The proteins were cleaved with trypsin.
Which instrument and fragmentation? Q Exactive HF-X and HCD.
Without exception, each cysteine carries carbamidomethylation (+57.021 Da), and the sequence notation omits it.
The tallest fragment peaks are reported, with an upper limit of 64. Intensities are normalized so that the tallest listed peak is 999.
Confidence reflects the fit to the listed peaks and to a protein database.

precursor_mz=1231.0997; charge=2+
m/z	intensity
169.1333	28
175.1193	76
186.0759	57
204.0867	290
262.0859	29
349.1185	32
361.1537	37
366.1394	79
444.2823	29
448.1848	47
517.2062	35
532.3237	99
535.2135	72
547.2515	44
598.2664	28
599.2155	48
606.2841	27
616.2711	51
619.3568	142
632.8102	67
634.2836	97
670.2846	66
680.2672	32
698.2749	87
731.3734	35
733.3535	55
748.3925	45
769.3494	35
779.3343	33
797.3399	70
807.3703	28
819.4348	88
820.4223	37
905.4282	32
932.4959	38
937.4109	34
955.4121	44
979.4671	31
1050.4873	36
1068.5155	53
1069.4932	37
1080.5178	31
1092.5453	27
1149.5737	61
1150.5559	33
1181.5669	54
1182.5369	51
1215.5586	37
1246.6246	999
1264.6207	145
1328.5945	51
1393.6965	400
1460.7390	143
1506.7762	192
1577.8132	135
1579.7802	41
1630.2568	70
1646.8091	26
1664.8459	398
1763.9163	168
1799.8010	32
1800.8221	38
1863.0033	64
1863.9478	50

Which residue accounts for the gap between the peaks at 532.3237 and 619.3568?
The gap amounts to 87.0331; the matching residue is serine (S) at residue mass 87.0320.

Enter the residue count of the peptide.
The peptide has 23 residues.

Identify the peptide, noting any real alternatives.
YSSGGM(ox)VVSALFPGCIAESPLFR - 0.99

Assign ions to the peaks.
* 175.1193 = y1
* 532.3237 = y4
* 619.3568 = y5
* 748.3925 = y6
* 819.4348 = y7
* 1092.5453 = y9
* 1149.5737 = y10
* 1246.6246 = y11
* 1393.6965 = y12
* 1506.7762 = y13
* 1577.8132 = y14
* 1664.8459 = y15
* 1763.9163 = y16
* 1863.0033 = y17
* 599.2155 = b6
* 698.2749 = b7
* 797.3399 = b8
* 955.4121 = b10
* 1068.5155 = b11
* 1215.5586 = b12
* 731.3734 = y6-NH3
* 1646.8091 = y15-H2O
* 535.2135 = b6-CH4SO
* 634.2836 = b7-CH4SO
* 680.2672 = b7-H2O
* 733.3535 = b8-CH4SO
* 779.3343 = b8-H2O
* 937.4109 = b10-H2O
* 1050.4873 = b11-H2O
* 670.2846 = a7
* 769.3494 = a8
* 262.0859 = internal GGM(ox)
* 349.1185 = internal SGGM(ox)
* 361.1537 = internal GGM(ox)V

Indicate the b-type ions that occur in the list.
b6, b7, b8, b10, b11 and b12.

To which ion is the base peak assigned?
At m/z 1246.6246: y11, corresponding to the last 11 residues (PGCIAESPLFR), charge 1+.

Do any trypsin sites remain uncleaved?
No.

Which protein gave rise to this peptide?
protochlorophyllide reductase (POR, D8LBZ8), residues 284 to 306.